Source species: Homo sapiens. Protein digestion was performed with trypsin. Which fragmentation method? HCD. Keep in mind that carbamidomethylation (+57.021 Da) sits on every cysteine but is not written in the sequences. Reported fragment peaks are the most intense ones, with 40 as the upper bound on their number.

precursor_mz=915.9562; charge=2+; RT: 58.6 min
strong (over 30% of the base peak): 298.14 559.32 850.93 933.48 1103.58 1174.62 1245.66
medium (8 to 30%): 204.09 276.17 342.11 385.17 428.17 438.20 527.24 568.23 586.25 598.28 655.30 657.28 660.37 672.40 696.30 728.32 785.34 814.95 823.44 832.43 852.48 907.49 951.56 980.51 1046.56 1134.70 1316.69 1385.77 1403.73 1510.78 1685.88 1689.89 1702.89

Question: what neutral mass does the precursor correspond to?
1829.898 Da. Working: subtract the proton mass 1.00728 from the m/z, then multiply by 2.

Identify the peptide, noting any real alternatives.
[+43.0058]-SPAESAAAGLTCLPSVTR - 99%

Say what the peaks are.
276.17	y2
559.32	y5
672.40	y6
832.43	y7
933.48	y8
1046.56	y9
1103.58	y10
1174.62	y11
1245.66	y12
1316.69	y13
1403.73	y14
850.93	y17^2
428.17	b4
586.25	b6
657.28	b7
728.32	b8
785.34	b9
568.23	b6-H2O
298.14	int(PAE)
385.17	int(PAES)
527.24	int(PAESAA)